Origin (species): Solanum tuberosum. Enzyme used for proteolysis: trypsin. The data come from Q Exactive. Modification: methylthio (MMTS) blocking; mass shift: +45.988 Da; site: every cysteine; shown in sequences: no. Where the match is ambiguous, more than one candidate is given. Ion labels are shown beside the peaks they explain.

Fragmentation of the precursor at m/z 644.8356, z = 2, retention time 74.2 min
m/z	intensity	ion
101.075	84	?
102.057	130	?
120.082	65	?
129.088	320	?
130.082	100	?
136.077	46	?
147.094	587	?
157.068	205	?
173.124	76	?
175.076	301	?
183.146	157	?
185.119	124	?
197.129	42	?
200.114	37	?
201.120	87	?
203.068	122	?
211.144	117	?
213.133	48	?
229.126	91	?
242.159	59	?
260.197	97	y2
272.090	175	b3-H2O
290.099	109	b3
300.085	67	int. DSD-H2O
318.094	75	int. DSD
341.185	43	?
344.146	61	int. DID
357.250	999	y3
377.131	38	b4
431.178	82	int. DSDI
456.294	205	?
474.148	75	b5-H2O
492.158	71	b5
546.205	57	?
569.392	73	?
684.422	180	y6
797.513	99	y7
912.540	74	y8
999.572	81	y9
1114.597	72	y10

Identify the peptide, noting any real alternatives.
SSDSDIDIVPLK
Est. probability: 99%

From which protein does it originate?
Aspartic proteinase (KY290_004195, A0ABQ7WV23), residues 83 to 94; it is shared, with other genes numbering 3.

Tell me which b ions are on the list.
b3, b4 and b5.

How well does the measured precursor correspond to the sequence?
Since the calculated m/z is 644.8352, the error works out to +0.6 ppm.

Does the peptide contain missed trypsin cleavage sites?
The peptide contains none.